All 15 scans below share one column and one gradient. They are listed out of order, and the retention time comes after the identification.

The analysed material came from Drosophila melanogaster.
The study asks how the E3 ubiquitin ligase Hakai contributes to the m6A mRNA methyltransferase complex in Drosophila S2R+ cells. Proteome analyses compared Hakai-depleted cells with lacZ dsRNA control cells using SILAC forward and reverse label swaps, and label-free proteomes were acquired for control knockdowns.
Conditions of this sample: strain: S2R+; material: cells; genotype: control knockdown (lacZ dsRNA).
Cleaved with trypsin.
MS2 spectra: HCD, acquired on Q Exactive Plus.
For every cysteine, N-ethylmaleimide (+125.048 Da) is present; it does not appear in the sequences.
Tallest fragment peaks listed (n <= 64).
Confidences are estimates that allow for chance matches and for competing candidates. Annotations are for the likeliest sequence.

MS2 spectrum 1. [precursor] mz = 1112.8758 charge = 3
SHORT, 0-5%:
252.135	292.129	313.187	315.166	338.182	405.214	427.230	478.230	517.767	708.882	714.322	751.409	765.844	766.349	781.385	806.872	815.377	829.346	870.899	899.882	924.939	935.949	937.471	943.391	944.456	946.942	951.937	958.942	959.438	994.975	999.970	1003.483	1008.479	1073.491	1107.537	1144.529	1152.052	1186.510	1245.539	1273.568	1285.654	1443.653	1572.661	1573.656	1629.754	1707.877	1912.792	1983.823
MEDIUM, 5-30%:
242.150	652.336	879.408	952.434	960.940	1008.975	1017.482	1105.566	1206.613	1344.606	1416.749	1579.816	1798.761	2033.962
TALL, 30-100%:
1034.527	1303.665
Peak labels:
292.129  internal-QY
315.166  internal-SVQ
405.214  internal-QYL
478.230  internal-SVQY
517.767  y9²⁺
652.336  y12²⁺
708.882  y13²⁺
714.322  b6
751.409  y6
765.844  b14²⁺
766.349  b14²⁺ M+1
806.872  b15-NH3²⁺
815.377  b15²⁺
829.346  b7
870.899  b16-NH3²⁺
879.408  b16²⁺
937.471  y8
943.391  b8
951.937  b17-H2O²⁺
952.434  b17-NH3²⁺
960.940  b17²⁺
1008.479  b18-H2O²⁺
1008.975  b18-NH3²⁺
1017.482  b18²⁺
1034.527  y9
1105.566  y10
1107.537  b20-H2O²⁺
1152.052  b21²⁺
1186.510  b10
1206.613  y11
1285.654  y12-H2O
1303.665  y12
1416.749  y13
1443.653  b13
1579.816  y14
1629.754  b15
1707.877  y15
2033.962  b18
Proposed sequence: ADINYHDNKDGTVSVQYLPTAPGEYQVSVR 99%
Recorded at 148.2 min

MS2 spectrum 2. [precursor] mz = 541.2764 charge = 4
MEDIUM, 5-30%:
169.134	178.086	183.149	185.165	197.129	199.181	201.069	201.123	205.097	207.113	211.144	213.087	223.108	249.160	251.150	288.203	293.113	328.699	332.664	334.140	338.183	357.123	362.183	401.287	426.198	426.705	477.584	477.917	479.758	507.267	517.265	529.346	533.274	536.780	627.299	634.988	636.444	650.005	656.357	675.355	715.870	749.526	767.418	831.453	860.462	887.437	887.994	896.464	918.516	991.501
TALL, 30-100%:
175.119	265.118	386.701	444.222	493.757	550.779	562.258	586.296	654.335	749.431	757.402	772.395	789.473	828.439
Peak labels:
175.119  y1
251.150  b2
288.203  y2
338.183  b3
401.287  y3
426.198  internal-PDVN
444.222  b8²⁺
493.757  b9²⁺
529.346  y4
550.779  b10²⁺
586.296  b11²⁺
675.355  b6
757.402  y5
828.439  y6
887.437  b8
991.501  y7
Proposed sequence: HLSHLSPDVNAYACQLIR 99%
Probable co-eluting peptide: IKAPIIIVPIGSQDR [z=3] - y5 562.258, b6 636.444, b7 749.526, y7 772.395
Recorded at 153.0 min

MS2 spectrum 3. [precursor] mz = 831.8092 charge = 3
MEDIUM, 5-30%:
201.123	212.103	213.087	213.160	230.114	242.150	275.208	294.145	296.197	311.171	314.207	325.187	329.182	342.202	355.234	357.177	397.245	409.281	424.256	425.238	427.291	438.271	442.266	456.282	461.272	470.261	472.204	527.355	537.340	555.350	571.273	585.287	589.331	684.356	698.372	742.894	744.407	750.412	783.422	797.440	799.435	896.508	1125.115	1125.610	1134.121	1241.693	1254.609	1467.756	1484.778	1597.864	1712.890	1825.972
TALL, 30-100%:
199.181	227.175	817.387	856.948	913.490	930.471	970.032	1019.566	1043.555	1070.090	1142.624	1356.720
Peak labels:
199.181  a2
201.123  internal-TV
212.103  internal-QT-H2O
213.160  internal-VI
227.175  b2
230.114  internal-QT
242.150  internal-LQ
275.208  y2
296.197  internal-TVI-H2O
311.171  internal-QTV-H2O
314.207  internal-TVI
329.182  internal-QTV
342.202  internal-ILD
355.234  b3
357.177  internal-DLQ
427.291  internal-TVIL
438.271  b4-H2O
442.266  internal-LQTV
456.282  b4
461.272  y4
470.261  internal-LDLQ
472.204  internal-DLQD
527.355  a5
537.340  b5-H2O
555.350  b5
589.331  y5
742.894  y12²⁺
799.435  y13²⁺
817.387  y6
856.948  y14²⁺
913.490  y15²⁺
930.471  y7
970.032  y16²⁺
1019.566  y17²⁺
1043.555  y8
1070.090  y18²⁺
1125.115  y19-H2O²⁺
1134.121  y19²⁺
1142.624  y9
1241.693  y10
1356.720  y11
1467.756  y12-NH3
1484.778  y12
1597.864  y13
1712.890  y14
1825.972  y15
Proposed sequence: LLQTVILDLQDVVLICQGEKK 90%
Recorded at 216.0 min

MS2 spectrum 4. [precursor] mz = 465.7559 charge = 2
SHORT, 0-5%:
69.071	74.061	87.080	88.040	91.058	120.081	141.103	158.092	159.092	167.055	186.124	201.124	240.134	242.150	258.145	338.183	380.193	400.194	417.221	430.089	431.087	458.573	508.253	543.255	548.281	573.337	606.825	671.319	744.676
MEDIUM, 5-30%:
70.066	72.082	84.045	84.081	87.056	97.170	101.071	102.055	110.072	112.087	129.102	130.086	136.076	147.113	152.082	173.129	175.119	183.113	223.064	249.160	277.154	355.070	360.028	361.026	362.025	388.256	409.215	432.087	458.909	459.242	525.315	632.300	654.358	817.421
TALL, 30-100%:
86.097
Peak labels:
84.045  immonium E-H2O
84.081  immonium K-NH3
86.097  immonium L/I
101.071  immonium Q
102.055  immonium E
110.072  immonium H
129.102  y1-H2O
130.086  y1-NH3
136.076  immonium Y
147.113  y1
242.150  internal-LQ
249.160  a2
258.145  y2-NH3
277.154  b2
380.193  internal-EHL
388.256  y3
409.215  y6²⁺
508.253  internal-EHLQ
525.315  y4
543.255  b4
654.358  y5
817.421  y6
Proposed sequence: IYEHLQK 99%
Recorded at 33.7 min

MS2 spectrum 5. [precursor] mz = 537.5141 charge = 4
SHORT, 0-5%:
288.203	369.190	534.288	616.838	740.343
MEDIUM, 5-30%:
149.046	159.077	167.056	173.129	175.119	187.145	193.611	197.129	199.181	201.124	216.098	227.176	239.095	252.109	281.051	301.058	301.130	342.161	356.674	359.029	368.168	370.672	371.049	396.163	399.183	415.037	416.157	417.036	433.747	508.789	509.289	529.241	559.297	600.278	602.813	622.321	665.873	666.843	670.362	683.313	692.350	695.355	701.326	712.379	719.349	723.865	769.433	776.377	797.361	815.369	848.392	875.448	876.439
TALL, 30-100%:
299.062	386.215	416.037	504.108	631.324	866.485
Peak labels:
159.077  internal-TG
175.119  y1
193.611  y4²⁺
197.129  internal-PV
216.098  internal-TGG
252.109  internal-GGH
301.130  b2
342.161  b6-H2O²⁺
369.190  y4-NH3
370.672  b7-H2O²⁺
386.215  y4
399.183  b8-H2O²⁺
416.157  b3
433.747  y10²⁺
529.241  b4
559.297  y13²⁺
600.278  b5
602.813  y14²⁺
622.321  y15-H2O²⁺
631.324  y15²⁺
666.843  y16²⁺
670.362  y8
683.313  b6-H2O
695.355  y17²⁺
701.326  b6
723.865  y18²⁺
740.343  b7-H2O
769.433  y9
797.361  b8-H2O
815.369  b8
866.485  y10
Proposed sequence: HYDLATGGAGSGGHPVGGGLPGGR 99%
Recorded at 86.8 min

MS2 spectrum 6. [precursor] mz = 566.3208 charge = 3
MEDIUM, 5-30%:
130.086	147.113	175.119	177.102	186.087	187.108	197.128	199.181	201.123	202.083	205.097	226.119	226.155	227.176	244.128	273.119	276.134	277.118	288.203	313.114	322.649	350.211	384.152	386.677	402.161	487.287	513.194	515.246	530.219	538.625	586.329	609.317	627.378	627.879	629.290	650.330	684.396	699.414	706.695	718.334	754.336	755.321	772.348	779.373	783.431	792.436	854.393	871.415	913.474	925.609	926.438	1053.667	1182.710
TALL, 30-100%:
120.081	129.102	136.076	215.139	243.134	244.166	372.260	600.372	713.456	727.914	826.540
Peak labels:
129.102  y1-H2O
130.086  y1-NH3
147.113  y1
186.087  internal-NA
199.181  internal-II-CO
202.083  internal-SN
215.139  a2
226.155  y2-H2O
227.176  internal-II
243.134  b2
244.128  internal-DK
244.166  y2
273.119  internal-SNA
372.260  y3
402.161  internal-ESNA
487.287  y4
515.246  b5
600.372  y5
627.378  y11²⁺
627.879  y11²⁺ M+1
684.396  y12²⁺
713.456  y6
727.914  y13²⁺
754.336  b7-H2O
755.321  b7-NH3
772.348  b7
783.431  y14-H2O²⁺
792.436  y14²⁺
826.540  y7
854.393  b8-NH3
871.415  b8
925.609  y8
1053.667  y9
1182.710  y10
Proposed sequence: IESNAEQVIIIDKPK 99%
Recorded at 106.5 min

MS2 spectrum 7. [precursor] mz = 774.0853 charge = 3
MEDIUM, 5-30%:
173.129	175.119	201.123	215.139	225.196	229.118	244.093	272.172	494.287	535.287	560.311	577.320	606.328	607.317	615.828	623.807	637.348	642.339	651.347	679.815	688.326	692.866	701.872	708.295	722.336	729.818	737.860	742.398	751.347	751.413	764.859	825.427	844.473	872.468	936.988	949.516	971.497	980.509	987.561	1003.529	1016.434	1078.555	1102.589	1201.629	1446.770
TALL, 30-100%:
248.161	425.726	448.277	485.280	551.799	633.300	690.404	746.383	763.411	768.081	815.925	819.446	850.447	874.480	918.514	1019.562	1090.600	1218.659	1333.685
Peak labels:
173.129  internal-TV-CO
201.123  internal-TV
215.139  internal-LT
229.118  internal-LD
244.093  internal-DQ
248.161  y2
448.277  y4
485.280  b8-H2O²⁺
494.287  b8²⁺
551.799  b9²⁺
577.320  y5
607.317  b10-NH3²⁺
615.828  b10²⁺
633.300  b5
642.339  b11-H2O²⁺
651.347  b11²⁺
690.404  y6
692.866  b12-H2O²⁺
701.872  b12²⁺
742.398  b13-H2O²⁺
746.383  b6
768.081  prec-H2O³⁺
815.925  b14²⁺
819.446  y7
844.473  y15²⁺
872.468  b15²⁺
874.480  b7
918.514  y8
936.988  b16²⁺
971.497  b17-H2O²⁺
980.509  b17²⁺
987.561  b8
1019.562  y9
1090.600  y10
1102.589  b9
1201.629  y11-NH3
1218.659  y11
1333.685  y12
1446.770  y13
Proposed sequence: AREFELKLDQATVEIESLTK 99%
Recorded at 192.7 min

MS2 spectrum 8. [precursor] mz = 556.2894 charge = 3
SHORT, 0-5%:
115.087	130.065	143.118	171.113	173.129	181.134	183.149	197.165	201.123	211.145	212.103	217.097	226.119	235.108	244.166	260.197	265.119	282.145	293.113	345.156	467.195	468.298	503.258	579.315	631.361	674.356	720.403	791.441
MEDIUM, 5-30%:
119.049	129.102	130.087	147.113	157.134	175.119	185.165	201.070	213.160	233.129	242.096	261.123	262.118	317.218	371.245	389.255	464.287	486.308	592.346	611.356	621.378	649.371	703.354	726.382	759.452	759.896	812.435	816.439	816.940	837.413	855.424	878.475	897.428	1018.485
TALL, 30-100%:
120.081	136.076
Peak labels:
120.081  immonium F
129.102  y1-H2O
130.087  y1-NH3
136.076  immonium Y
143.118  internal-GI-CO
147.113  y1
171.113  internal-GI
183.149  internal-LP-CO
211.145  internal-LP
233.129  internal-PY-CO
260.197  y2
261.123  internal-PY
265.119  internal-YE-CO
293.113  internal-YE
317.218  y3
371.245  b3-H2O
389.255  b3
464.287  y4
467.195  internal-DFFG
468.298  b4-H2O
486.308  b4
611.356  y5
621.378  a5
631.361  b5-H2O
649.371  b5
726.382  y6
812.435  b6
837.413  y7-H2O
855.424  y7
1018.485  y8
Proposed sequence: KFLPYYEDFFGIK 99%
Recorded at 197.4 min

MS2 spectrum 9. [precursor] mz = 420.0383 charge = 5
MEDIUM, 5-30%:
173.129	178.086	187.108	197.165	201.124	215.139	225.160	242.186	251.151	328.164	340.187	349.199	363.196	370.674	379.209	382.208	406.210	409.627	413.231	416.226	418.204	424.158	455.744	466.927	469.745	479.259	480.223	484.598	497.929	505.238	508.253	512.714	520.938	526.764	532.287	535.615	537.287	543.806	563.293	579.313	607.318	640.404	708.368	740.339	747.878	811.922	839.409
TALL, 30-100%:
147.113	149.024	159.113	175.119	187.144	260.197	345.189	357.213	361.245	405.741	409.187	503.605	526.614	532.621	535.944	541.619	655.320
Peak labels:
147.113  y1
225.160  b2-NH3
242.186  b2
260.197  y2
340.187  b3-NH3
357.213  b3
361.245  y3
424.158  internal-HDGN
479.259  internal-LIHD
484.598  b12³⁺
503.605  b13³⁺
541.619  b14³⁺
543.806  b9²⁺
579.313  b15³⁺
811.922  b14²⁺
Proposed sequence: KLDLTQHHLIHDGNLTIK 99%
Probable co-eluting peptide: HKEVDVMVNFASM(ox)R [z=4] - y1 175.119, y3 409.187, y4 480.223, b6 708.368, b7 839.409
Recorded at 103.7 min

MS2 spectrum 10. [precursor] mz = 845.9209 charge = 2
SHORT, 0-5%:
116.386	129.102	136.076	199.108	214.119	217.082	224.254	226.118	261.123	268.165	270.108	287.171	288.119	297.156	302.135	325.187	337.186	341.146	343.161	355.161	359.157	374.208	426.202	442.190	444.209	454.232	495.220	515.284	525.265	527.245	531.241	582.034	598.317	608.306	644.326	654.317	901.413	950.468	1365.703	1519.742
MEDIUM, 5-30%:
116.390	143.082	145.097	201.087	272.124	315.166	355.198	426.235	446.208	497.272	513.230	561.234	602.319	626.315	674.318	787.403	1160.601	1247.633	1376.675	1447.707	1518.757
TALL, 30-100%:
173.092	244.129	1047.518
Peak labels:
129.102  y1-H2O
136.076  immonium Y
143.082  internal-AA
145.097  a2
173.092  b2
201.087  internal-AE
214.119  internal-AAA
217.082  internal-ES
226.118  b3-H2O
244.129  b3
261.123  internal-PY
270.108  internal-AES-H2O
272.124  internal-AAE
287.171  a4
288.119  internal-AES
297.156  b4-H2O
315.166  b4
343.161  internal-AAAE
359.157  internal-AAES
374.208  internal-LPY
426.202  b5-H2O
444.209  b5
446.208  y3
513.230  b6-H2O
531.241  b6
561.234  y4
602.319  internal-PYLLD
626.315  b7-H2O
644.326  b7
674.318  y5
787.403  y6
950.468  y7
1047.518  y8
1160.601  y9
1247.633  y10
1376.675  y11
1447.707  y12
1518.757  y13
Proposed sequence: TAAAESLPYLLDCAK 99%
Recorded at 194.0 min

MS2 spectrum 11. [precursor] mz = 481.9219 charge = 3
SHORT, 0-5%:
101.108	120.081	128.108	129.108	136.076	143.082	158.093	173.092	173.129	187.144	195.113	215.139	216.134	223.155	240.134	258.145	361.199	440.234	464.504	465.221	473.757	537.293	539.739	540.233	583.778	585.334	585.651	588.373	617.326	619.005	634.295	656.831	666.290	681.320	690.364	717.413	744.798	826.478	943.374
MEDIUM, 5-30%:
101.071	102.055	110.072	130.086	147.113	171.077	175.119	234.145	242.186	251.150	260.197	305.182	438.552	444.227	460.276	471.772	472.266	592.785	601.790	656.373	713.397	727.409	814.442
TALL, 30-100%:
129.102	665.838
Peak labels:
101.071  immonium Q
101.108  immonium K
102.055  immonium E
129.102  y1-H2O
130.086  y1-NH3
147.113  y1
242.186  b2
260.197  y2
444.227  y10³⁺
460.276  y4
583.778  b9-H2O²⁺
588.373  y5
592.785  b9²⁺
601.790  y9²⁺
656.831  y10-H2O²⁺
665.838  y10²⁺
717.413  y6
Proposed sequence: IKECQEKAEIK 99%
Recorded at 47.2 min

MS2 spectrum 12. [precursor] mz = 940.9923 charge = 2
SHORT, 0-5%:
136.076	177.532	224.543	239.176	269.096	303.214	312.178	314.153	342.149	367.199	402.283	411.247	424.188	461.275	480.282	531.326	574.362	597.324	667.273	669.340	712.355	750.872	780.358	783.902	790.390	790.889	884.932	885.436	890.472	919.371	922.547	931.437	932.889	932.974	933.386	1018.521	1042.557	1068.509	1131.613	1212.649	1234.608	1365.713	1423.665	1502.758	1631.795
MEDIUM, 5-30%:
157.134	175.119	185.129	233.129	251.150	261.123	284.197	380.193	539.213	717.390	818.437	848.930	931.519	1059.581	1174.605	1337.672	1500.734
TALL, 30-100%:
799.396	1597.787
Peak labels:
136.076  immonium Y
157.134  a2
175.119  y1
185.129  b2
233.129  internal-PY-CO
261.123  internal-PY
284.197  b3
303.214  y2
402.283  y3
424.188  internal-PYY
531.326  y4
539.213  internal-PYYD
667.273  internal-PYYDQ
669.340  y11²⁺
717.390  y6
750.872  y12²⁺
780.358  internal-PYYDQL
790.390  y13-H2O²⁺
790.889  y13-NH3²⁺
799.396  y13²⁺
818.437  y7
848.930  y14²⁺
931.519  y8
1042.557  y9-NH3
1059.581  y9
1174.605  y10
1337.672  y11
1500.734  y12
1597.787  y13
Proposed sequence: ALVPYYDQLTGEEVKR 99%
Recorded at 139.9 min

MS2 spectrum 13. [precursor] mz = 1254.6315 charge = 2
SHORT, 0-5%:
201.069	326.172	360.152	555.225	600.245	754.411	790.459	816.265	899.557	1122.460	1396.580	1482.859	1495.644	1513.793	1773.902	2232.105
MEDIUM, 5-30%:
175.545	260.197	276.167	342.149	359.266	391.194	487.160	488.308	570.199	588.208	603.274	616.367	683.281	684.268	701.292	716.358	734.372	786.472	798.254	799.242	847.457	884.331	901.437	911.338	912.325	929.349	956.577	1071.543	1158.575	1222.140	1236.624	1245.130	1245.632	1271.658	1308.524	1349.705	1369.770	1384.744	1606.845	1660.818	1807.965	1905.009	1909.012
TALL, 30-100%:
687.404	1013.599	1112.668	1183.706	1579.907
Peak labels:
260.197  y2
326.172  internal-PLD
342.149  b2
359.266  y3
360.152  internal-SGNT
487.160  internal-CSGN
488.308  y4
600.245  b5
616.367  y5
683.281  b6-H2O
684.268  b6-NH3
687.404  y6
701.292  b6
786.472  y7
790.459  y16²⁺
899.557  y8
911.338  b7-H2O
912.325  b7-NH3
929.349  b7
956.577  y9
1013.599  y10
1112.668  y11
1122.460  b9-NH3
1183.706  y12
1245.632  prec-H2O²⁺
1308.524  b11-NH3
1369.770  y14
1396.580  b12
1482.859  y15
1495.644  b13
1579.907  y16
1807.965  y17
1909.012  y18
Proposed sequence: ICSGNTCPLDAAVGGIVAQEVLK 99%
Recorded at 214.3 min

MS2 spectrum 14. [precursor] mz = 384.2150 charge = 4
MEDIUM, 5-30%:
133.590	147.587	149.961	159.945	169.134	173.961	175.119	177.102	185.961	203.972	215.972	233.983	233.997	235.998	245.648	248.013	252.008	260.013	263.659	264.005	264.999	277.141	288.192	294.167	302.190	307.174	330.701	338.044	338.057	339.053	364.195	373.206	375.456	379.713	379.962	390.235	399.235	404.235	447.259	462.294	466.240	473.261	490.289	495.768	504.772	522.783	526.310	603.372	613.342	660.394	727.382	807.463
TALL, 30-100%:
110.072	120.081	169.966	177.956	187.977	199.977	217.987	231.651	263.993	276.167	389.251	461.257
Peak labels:
110.072  immonium H
120.081  immonium F
147.587  b2²⁺
175.119  y1
245.648  b4²⁺
263.659  y4²⁺
276.167  y2
277.141  b2-NH3
294.167  b2
302.190  b5²⁺
307.174  y5²⁺
330.701  b6²⁺
364.195  y6²⁺
373.206  b3-H2O
379.713  prec-H2O⁴⁺
379.962  prec-NH3⁴⁺
389.251  y3
404.235  b7²⁺
461.257  b8²⁺
462.294  a4
466.240  y8²⁺
473.261  b4-NH3
490.289  b4
495.768  b9-H2O²⁺
504.772  b9²⁺
522.783  y9²⁺
526.310  y4
603.372  b5
613.342  y5
660.394  b6
727.382  y6
807.463  b7
Proposed sequence: HRPVIGFNSHLTR 99%
Recorded at 70.9 min

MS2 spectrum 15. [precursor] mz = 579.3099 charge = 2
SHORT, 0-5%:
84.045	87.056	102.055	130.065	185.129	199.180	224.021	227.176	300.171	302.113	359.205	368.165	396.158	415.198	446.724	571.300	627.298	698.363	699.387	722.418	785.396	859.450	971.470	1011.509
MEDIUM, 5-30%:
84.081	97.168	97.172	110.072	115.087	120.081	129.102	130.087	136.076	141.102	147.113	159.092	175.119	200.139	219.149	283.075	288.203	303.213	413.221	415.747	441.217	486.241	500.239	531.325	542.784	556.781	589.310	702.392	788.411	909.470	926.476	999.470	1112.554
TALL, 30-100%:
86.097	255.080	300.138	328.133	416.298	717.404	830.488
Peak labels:
84.081  immonium K-NH3
86.097  immonium L/I
129.102  y1-H2O
130.087  y1-NH3
147.113  y1
159.092  immonium W
300.138  a2
300.171  internal-IW
302.113  internal-WD
303.213  y2
328.133  b2
359.205  y5²⁺
413.221  a3
415.198  internal-IWD
415.747  y6²⁺
416.298  y3
441.217  b3
531.325  y4
571.300  internal-WDLR
627.298  b4
699.387  y5-H2O
717.404  y5
830.488  y6
1011.509  b7
Proposed sequence: CVIWDLRK 99%
Recorded at 175.6 min